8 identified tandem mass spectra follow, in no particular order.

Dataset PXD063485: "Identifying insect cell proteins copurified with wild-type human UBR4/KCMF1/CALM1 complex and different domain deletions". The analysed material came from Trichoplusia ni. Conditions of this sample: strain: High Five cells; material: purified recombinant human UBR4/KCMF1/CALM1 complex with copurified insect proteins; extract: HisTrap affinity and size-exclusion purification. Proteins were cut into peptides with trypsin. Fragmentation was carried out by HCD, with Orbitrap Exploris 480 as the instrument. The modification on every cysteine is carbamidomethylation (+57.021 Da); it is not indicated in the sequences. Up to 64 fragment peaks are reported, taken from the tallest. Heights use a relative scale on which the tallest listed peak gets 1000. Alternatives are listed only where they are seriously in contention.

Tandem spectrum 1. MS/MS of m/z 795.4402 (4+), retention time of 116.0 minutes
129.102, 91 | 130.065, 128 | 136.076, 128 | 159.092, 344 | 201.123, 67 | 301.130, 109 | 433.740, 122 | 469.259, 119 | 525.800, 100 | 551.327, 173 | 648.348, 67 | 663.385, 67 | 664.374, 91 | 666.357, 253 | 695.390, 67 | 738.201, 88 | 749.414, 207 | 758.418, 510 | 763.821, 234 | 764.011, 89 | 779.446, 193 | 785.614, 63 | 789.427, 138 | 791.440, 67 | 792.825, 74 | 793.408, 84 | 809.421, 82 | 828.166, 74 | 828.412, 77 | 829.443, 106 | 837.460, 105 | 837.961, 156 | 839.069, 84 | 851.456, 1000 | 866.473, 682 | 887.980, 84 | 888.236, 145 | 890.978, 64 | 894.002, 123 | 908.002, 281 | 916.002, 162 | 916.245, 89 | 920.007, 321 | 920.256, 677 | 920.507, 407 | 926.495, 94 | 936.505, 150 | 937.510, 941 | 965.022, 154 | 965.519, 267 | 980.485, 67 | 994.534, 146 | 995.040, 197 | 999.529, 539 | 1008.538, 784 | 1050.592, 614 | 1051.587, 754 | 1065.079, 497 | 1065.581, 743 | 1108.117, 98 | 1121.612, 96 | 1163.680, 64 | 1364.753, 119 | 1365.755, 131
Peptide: IRISAPQERLYSTWIGGSILASLDTFRK (0.99)
Observed mass: 3177.732 Da
Peak labels:
129.102	y1-H2O
136.076	imm. Y
159.092	imm. W
201.123	IS internal
433.740	y7++
469.259	y8++
525.800	y9++
551.327	y4
648.348	y5-H2O
664.374	b11++
666.357	y5
749.414	b13-H2O++
758.418	b13++
779.446	y6
851.456	b14++
866.473	y7
908.002	b15++
926.495	y17++
936.505	b16++
937.510	y8
965.022	b17++
965.519	b17++ isotope
999.529	b18-H2O++
1008.538	b18++
1050.592	y9
1051.587	y9 isotope
1065.079	b19++
1065.581	b19++ isotope
1121.612	b20++
1163.680	y10
1364.753	y13
1365.755	y13 isotope

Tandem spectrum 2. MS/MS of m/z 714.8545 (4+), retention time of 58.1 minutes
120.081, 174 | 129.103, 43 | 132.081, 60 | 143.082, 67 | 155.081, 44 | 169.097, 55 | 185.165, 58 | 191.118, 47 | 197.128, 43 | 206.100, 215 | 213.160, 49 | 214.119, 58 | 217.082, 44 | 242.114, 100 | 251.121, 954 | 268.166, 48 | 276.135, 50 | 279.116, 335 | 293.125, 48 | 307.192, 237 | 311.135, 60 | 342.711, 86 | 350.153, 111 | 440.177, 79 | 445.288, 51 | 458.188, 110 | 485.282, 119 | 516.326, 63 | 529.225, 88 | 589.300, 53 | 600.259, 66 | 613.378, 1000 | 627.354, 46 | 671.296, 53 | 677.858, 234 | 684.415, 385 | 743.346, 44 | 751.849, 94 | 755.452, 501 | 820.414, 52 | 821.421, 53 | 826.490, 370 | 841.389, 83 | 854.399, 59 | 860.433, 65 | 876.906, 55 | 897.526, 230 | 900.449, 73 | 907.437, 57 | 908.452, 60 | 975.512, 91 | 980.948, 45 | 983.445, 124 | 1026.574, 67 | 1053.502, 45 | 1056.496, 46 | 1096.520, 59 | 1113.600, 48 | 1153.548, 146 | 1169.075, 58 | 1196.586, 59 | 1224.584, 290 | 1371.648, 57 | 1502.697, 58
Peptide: MFAGLEEEPRSSPAPGSSEAAAAPAAARK (0.99)
Observed mass: 2855.389 Da
Peak labels:
120.081	imm. F
129.103	y1-H2O
143.082	AA internal
155.081	PG internal
169.097	PA internal
214.119	AAA internal
217.082	SE internal
242.114	PGS internal
251.121	a2
276.135	FAG internal
279.116	b2
307.192	y6++
342.711	y7++
350.153	b3
445.288	y4
458.188	PGSSE internal
516.326	y5
529.225	PGSSEA internal
613.378	y6
677.858	y15++
684.415	y7
751.849	b14++
755.452	y8
826.490	y9
897.526	y10
975.512	y21++
1026.574	y11
1113.600	y12
1169.075	y24++
1502.697	b14

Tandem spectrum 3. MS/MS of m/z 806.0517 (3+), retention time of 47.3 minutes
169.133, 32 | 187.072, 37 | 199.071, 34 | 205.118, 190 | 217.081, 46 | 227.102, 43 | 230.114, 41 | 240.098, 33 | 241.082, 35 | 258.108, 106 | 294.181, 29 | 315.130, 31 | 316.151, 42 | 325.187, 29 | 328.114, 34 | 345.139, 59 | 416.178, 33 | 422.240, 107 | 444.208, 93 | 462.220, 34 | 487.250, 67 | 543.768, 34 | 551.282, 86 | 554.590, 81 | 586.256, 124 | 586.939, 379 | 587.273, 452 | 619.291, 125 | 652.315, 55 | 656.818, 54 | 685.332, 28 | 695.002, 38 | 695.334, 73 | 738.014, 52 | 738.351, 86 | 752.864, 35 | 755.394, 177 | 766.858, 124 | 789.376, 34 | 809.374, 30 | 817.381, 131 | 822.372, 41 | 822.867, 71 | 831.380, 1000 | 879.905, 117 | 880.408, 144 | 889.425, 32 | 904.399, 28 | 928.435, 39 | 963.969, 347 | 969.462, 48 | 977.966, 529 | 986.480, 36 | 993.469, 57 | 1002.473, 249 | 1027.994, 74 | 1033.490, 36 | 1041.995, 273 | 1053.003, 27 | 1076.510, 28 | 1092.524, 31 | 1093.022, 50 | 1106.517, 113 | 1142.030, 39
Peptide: RGEAGDKSERPEGYEPPVQESV (0.99)
Observed mass: 2415.133 Da
Peak labels:
187.072	GE internal
199.071	SE-H2O internal
205.118	y2
217.081	SE internal
227.102	PE internal
230.114	QE-CO internal
240.098	QE-H2O internal
258.108	QE internal
294.181	PPV internal
315.130	GEAG internal
316.151	y3-H2O
325.187	PVQ internal
345.139	QES internal
422.240	PPVQ internal
444.208	y4-H2O
462.220	y4
543.768	b10++
551.282	PPVQE internal
586.256	b6
656.818	b12++
685.332	b13++
755.394	y7
766.858	b14++
822.372	b15-H2O++
822.867	b15-NH3++
831.380	b15++
879.905	b16++
880.408	b16++ isotope
928.435	b17++
969.462	b18-NH3++
977.966	b18++
1033.490	b19-NH3++
1041.995	b19++
1106.517	b20++

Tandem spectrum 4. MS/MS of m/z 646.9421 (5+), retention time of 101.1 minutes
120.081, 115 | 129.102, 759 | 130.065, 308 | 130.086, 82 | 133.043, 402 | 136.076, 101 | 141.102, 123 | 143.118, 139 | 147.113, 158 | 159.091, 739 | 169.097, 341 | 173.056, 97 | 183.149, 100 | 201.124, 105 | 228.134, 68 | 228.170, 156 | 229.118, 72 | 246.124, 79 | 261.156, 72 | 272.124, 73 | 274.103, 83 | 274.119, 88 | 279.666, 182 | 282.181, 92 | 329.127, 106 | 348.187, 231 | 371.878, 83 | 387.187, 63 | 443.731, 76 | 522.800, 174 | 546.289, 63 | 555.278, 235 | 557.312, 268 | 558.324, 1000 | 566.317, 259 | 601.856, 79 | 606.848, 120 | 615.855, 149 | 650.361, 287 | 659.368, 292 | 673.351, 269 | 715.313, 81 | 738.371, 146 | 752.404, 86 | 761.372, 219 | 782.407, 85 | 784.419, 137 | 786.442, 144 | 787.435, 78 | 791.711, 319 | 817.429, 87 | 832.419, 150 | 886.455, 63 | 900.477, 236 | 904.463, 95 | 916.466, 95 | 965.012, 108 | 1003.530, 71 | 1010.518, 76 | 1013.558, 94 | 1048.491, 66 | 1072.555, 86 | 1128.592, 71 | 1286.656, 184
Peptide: KVPGAHAIGVNSVSWCPAISADLNLDPLSNK (0.90)
Observed mass: 3229.674 Da
Peak labels:
129.102	y1-H2O
130.086	y1-NH3
133.043	imm. C(cam)
141.102	PA-CO internal
147.113	y1
159.091	imm. W
169.097	PA internal
201.124	IS internal
228.134	LN internal
228.170	b2
229.118	DL internal
246.124	SW-CO internal
261.156	y2
274.103	SAD internal
274.119	SW internal
279.666	y5++
282.181	PAI internal
329.127	CPA internal
348.187	y3
387.187	ISAD internal
522.800	b11++
555.278	b16+++
557.312	b12-H2O++
558.324	y5
566.317	b12++
606.848	b13-H2O++
615.855	b13++
650.361	b14-H2O++
659.368	b14++
673.351	y6
752.404	b15++
784.419	y15++
786.442	y7
832.419	b16++
900.477	y8
916.466	b18++
1013.558	y9
1128.592	y10
1286.656	y12

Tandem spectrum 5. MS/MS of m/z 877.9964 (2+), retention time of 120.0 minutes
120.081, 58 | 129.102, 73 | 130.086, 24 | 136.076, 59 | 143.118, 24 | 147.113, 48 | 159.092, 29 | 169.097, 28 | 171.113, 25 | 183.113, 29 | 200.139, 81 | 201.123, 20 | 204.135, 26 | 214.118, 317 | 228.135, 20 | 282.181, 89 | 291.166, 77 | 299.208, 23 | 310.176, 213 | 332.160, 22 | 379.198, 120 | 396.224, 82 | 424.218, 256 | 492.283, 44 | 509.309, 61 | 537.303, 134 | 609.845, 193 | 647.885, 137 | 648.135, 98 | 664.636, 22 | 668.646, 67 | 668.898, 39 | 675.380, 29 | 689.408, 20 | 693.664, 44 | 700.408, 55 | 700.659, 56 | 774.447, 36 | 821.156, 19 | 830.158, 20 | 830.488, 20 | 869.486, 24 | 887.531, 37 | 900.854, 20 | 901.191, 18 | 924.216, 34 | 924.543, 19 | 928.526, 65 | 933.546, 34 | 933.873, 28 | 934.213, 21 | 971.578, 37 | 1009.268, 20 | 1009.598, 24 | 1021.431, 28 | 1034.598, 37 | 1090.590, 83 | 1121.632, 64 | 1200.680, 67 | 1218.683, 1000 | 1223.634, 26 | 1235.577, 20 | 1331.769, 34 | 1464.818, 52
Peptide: (-17.03)-QVVNIPSFIVRLDSGK (0.99)
Observed mass: 1753.978 Da
Peak labels:
120.081	imm. F
129.102	y1-H2O
130.086	y1-NH3
147.113	y1
183.113	a2
200.139	NI-CO internal
204.135	y2
214.118	VN internal
228.135	NI internal
282.181	a3
291.166	y3
310.176	b3
332.160	PSF internal
396.224	a4
424.218	b4
509.309	a5
537.303	b5
609.845	y11++
675.380	y6
774.447	y7
869.486	p-NH3++
887.531	y8
1034.598	y9
1121.632	y10
1200.680	y11-H2O
1218.683	y11
1331.769	y12
1464.818	b13

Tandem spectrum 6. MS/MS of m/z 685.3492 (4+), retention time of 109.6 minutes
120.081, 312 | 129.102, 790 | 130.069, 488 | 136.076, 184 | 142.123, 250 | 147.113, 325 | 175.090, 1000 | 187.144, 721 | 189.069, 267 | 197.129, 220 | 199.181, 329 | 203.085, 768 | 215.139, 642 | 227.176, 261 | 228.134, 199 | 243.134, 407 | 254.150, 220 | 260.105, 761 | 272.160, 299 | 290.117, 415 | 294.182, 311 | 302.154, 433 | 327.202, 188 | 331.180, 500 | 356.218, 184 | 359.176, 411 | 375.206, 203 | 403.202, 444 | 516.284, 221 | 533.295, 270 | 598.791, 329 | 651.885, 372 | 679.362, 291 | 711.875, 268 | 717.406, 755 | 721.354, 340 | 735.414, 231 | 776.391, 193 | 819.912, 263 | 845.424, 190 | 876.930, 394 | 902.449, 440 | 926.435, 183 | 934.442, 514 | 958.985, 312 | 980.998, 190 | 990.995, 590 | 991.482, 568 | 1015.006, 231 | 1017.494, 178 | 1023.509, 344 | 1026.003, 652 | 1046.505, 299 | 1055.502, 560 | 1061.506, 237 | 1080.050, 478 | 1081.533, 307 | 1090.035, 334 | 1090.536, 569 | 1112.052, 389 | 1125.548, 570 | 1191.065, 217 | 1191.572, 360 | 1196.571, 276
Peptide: ITGMLLEIDNSELLHM(+15.99)LEHGESLK (0.99)
Observed mass: 2737.368 Da
Peak labels:
129.102	y1-H2O
147.113	y1
187.144	a2
197.129	b2-H2O
215.139	b2
254.150	b3-H2O
272.160	b3
290.117	TGM internal
302.154	GML internal
356.218	LLE internal
375.206	a4
403.202	b4
516.284	b5
533.295	y5
598.791	y10++
711.875	y12++
776.391	y13++
819.912	y14++
876.930	y15++
902.449	y16-CH4SO++
934.442	y16++
958.985	y17-CH4SO++
990.995	y17++
1023.509	y18-CH4SO++
1026.003	b18-H2O++
1046.505	y18-H2O++
1055.502	y18++
1080.050	y19-CH4SO++
1112.052	y19++
1196.571	y10

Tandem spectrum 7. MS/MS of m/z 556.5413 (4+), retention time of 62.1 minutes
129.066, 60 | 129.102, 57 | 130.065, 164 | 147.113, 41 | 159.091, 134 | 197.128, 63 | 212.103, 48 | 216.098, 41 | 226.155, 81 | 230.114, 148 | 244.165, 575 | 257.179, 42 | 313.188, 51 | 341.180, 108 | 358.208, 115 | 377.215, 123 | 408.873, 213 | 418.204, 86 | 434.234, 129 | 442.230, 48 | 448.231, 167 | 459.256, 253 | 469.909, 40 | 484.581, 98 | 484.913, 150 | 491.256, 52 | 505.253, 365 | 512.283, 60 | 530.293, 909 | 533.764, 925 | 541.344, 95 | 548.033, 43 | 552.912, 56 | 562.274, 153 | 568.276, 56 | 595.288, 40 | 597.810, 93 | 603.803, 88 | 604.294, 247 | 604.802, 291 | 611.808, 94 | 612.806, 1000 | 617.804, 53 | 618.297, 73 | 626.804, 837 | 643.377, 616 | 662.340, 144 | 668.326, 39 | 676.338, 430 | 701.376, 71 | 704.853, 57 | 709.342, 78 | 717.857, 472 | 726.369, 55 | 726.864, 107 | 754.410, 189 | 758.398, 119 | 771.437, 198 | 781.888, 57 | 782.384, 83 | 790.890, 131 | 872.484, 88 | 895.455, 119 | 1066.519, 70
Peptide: LRGTLCGHNGWVTQIATNPK (0.99)
Observed mass: 2222.136 Da
Peak labels:
129.102	y1-H2O
147.113	y1
159.091	imm. W
212.103	NP internal
216.098	TN internal
226.155	y2-H2O
230.114	TQ internal
244.165	y2
313.188	y6-H2O++
341.180	y3-NH3
358.208	y3
377.215	y7-H2O++
418.204	b11+++
442.230	y4-NH3
448.231	b8++
459.256	y4
484.913	b13+++
505.253	b9++
512.283	y5-H2O
530.293	y5
533.764	b10++
541.344	b5
617.804	b11-H2O++
626.804	b11++
643.377	y6
676.338	b12++
701.376	b6
717.857	b13-H2O++
726.864	b13++
754.410	y7-NH3
758.398	b7
771.437	y7
781.888	b14-H2O++
782.384	b14-NH3++
790.890	b14++
872.484	y8
895.455	b8
1066.519	b10

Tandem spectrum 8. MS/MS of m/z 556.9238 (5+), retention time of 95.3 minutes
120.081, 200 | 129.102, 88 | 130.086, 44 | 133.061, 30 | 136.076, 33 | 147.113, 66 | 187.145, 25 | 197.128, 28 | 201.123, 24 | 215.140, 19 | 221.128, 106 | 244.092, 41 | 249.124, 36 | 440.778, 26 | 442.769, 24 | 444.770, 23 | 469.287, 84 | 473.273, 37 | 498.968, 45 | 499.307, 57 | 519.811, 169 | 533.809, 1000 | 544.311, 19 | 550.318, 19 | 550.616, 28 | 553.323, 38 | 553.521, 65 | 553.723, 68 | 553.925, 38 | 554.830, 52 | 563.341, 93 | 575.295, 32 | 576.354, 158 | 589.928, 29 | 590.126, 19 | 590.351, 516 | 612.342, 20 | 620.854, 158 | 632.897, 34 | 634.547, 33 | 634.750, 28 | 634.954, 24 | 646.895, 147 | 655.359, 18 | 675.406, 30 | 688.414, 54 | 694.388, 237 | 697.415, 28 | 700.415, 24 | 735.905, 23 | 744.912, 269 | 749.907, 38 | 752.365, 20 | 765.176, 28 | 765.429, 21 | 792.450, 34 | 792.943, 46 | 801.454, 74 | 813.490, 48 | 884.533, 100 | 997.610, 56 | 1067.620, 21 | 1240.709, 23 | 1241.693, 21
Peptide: ARARILAAGGEILTFDQLALRAPTGAK (0.99)
Observed mass: 2779.583 Da
Peak labels:
120.081	imm. F
129.102	y1-H2O
130.086	y1-NH3
147.113	y1
187.145	LT-CO internal
197.128	LT-H2O internal
201.123	y2-NH3
215.140	LT internal
221.128	TF-CO internal
244.092	DQ internal
249.124	TF internal
440.778	b9++
442.769	y9++
469.287	b10++
473.273	y5
499.307	y10++
533.809	b11++
544.311	y6
553.323	p-H2O^5
553.521	p-NH3^5
553.723	p-NH3^5 isotope
553.925	p-NH3^5 2nd isotope
554.830	y11-NH3++
563.341	y11++
590.351	b12++
612.342	y12-NH3++
620.854	y12++
646.895	b13++
688.414	b14-H2O++
694.388	y13++
697.415	b14++
700.415	y7
735.905	y14-H2O++
744.912	y14++
792.450	y15-H2O++
792.943	y15-NH3++
801.454	y15++
813.490	y8
884.533	y9
997.610	y10
1240.709	y12